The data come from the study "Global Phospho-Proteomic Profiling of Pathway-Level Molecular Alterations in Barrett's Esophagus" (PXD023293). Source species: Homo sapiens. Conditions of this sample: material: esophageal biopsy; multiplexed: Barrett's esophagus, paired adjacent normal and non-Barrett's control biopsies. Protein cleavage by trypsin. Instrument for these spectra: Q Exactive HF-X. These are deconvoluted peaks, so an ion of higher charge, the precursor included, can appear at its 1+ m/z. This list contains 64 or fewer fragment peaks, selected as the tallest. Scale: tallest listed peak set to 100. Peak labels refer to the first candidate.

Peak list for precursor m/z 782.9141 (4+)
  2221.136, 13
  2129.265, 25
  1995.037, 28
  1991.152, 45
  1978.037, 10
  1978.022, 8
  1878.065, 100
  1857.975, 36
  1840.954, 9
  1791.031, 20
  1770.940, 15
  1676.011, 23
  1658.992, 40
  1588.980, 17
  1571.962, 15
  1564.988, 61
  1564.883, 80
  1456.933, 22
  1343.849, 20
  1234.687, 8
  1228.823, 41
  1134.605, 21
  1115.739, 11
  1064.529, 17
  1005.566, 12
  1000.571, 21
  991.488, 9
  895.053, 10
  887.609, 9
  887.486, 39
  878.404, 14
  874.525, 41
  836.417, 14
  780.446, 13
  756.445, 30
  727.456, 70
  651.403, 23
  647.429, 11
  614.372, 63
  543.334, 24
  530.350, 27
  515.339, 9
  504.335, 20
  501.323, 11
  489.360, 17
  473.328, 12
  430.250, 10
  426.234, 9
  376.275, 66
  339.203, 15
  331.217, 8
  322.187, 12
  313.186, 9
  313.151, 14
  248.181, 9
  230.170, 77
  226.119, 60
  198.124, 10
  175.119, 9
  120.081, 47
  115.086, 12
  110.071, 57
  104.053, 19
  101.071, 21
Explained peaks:
376.275 → y1
504.335 → y2
651.403 → y3
780.446 → y4
1770.940 → y10
1857.975 → y11
1995.037 → y12
430.250 → b2
543.334 → b3
614.372 → b4
727.456 → b5
874.525 → b6
1005.566 → b7
1134.605 → b8
1978.037 → b13
2221.136 → b15
1840.954 → y11-NH3
1978.022 → y12-NH3
331.217 → a1
515.339 → a3
101.071 → Q immonium
104.053 → M immonium
110.071 → H immonium
120.081 → F immonium
230.170 → cleaved tag
Shortlist:
  [TMT6plex]-EAIAIFMEHSFK[TMT6plex]DENQEFQK[TMT6plex] | 0.99
Formula: C133[13C]12H221N30[15N]3O41S | Calculated mass: 3127.6257 Da | Error: +0.5 ppm | Bond coverage: 15 of 19 | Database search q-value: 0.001 | Protein: Guanylate-binding protein 6 (GBP6, Q6ZN66) | Taxon: Homo sapiens | Precursor neutral mass: 3127.627 Da | Order taken from the database: E1-A2, F11-D13, E14-N15